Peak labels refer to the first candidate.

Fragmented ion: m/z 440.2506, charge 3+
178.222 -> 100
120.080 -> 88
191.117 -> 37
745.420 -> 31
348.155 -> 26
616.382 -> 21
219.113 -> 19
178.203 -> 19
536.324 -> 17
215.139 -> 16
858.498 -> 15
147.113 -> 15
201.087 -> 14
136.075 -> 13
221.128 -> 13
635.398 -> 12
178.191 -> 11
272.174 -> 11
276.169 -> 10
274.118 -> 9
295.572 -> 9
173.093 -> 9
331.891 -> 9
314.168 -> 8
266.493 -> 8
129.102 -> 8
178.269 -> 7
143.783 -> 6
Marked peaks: y1 = 147.11; y4 = 616.38; y5 = 745.42; y6 = 858.50; b2 = 219.11; b3 = 348.16; y1-H2O = 129.10; a2 = 191.12; int. AE-CO = 173.09; int. AE = 201.09; int. AEI = 314.17; imm(F) = 120.08
Proposed sequence: FAEIIEK[GG]NLK
Estimated confidence: 99%
Also possible: none
Modified residues: a diglycine remnant of ubiquitin on K7
Matched intensity: 52%
Bonds covered: 6 of 9
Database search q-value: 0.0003
Precursor neutral mass: 1317.730 Da
Stretches of unproven order: F1-A2, K7-L9

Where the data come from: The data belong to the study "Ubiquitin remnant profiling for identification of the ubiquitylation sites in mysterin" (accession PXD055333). Taxon: Homo sapiens. The proteins were cleaved with trypsin. Tandem mass spectra were obtained on Orbitrap Fusion Lumos by means of HCD fragmentation.